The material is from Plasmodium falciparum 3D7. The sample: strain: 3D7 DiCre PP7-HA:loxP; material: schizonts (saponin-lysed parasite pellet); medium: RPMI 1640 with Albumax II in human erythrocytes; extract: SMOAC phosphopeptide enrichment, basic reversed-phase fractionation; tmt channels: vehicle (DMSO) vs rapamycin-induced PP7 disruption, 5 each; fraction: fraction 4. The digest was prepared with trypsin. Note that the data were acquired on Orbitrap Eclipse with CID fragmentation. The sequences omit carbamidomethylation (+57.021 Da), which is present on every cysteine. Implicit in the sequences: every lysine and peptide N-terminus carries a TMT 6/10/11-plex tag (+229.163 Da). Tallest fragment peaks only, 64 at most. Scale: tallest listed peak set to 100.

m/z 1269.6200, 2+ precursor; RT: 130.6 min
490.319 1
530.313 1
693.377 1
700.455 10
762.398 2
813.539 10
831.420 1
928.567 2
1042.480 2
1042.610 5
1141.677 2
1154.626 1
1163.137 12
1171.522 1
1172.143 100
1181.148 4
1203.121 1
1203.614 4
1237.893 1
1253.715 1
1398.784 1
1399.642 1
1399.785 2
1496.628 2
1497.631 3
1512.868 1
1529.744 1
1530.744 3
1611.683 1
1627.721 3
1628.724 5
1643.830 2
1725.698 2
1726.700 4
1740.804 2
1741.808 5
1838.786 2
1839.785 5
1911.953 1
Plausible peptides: {"SNVYS[+79.9663]S[+79.9663]IEQVNDLPLNK": "99%"}
Molecular formula: C99[13C]8H176N24[15N]2O40P2 | Monoisotopic mass: 2537.2221 Da | Intensity explained: 29% | Protein: Putative E3 ubiquitin-protein ligase protein PFF1365c (PFF1365c, C6KTB7) | Location: 2305-2321 | Taxon: Plasmodium falciparum | Observed mass: 2537.225 Da | Stretches of unproven order: S1-V3, S5-I7, E8-Q9, P14-L15, N16-K17
Peak assignments: 490.32: y2, 530.31: b3, 693.38: b4, 700.46: y4, 762.40: b5-H3PO4, 813.54: y5, 831.42: y12-NH3^2+, 928.57: y6, 1042.48: b7-H3PO4, 1042.61: y7, 1141.68: y8, 1171.52: b8-H3PO4, 1398.78: y10, 1399.79: y10 isotope, 1496.63: b10, 1497.63: b10 isotope, 1627.72: b12-H3PO4, 1628.72: b12-H3PO4 isotope, 1725.70: b12, 1740.80: b13-H3PO4, 1838.79: b13